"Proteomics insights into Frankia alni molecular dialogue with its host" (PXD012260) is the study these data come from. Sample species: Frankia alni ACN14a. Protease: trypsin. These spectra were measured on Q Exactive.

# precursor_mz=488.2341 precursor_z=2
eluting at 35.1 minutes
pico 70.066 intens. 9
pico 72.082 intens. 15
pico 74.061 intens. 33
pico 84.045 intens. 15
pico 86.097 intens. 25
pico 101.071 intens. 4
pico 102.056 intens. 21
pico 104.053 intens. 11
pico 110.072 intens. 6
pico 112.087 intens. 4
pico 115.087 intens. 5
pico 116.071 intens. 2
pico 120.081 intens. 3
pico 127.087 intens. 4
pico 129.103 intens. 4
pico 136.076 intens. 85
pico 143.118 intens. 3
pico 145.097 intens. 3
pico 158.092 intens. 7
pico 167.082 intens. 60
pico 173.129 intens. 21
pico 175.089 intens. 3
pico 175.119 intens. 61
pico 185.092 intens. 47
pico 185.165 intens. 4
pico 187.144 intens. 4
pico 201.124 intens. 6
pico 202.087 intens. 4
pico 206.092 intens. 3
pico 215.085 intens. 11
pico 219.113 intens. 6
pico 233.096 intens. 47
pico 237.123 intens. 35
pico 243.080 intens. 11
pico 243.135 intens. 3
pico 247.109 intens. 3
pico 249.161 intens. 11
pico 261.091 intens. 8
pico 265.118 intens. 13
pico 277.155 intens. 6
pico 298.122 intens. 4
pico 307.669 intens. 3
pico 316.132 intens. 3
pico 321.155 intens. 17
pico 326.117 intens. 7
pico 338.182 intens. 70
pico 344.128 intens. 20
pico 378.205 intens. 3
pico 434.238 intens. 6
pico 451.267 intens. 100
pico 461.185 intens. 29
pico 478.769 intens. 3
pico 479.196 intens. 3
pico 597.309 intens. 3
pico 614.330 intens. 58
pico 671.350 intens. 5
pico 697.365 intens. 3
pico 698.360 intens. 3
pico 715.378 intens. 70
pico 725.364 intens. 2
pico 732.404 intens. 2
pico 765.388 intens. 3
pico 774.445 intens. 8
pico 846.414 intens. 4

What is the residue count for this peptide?
The peptide is 7 residues long.

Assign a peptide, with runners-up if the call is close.
EMTYLYR
How sure: confident, 99%

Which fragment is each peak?
74.061 (T immonium), 84.045 (E-H2O immonium), 86.097 (L/I immonium), 102.056 (a1), 104.053 (M immonium), 112.087 (R-NH3 immonium), 136.076 (Y immonium), 158.092 (y1-NH3), 175.119 (y1), 233.096 (a2), 237.123 (internal-TY-CO), 243.080 (b2-H2O), 247.109 (internal-TY-H2O), 249.161 (internal-YL-CO), 261.091 (b2), 265.118 (internal-TY), 277.155 (internal-YL), 307.669 (y4++), 321.155 (y2-NH3), 338.182 (y2), 344.128 (b3-H2O), 378.205 (internal-TYL), 434.238 (y3-NH3), 451.267 (y3), 597.309 (y4-NH3), 614.330 (y4), 697.365 (y5-H2O), 715.378 (y5), 846.414 (y6)

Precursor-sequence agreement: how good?
Calc. m/z 488.2339, error +0.5 ppm.

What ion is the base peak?
m/z: 451.267 | Ion: y3 | Description: the last 3 residues (LYR), charge 1+

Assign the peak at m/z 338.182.
The signal at m/z 338.182 corresponds to y2, namely the last 2 residues (YR), charge 1+.

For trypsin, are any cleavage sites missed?
Missed sites: 0.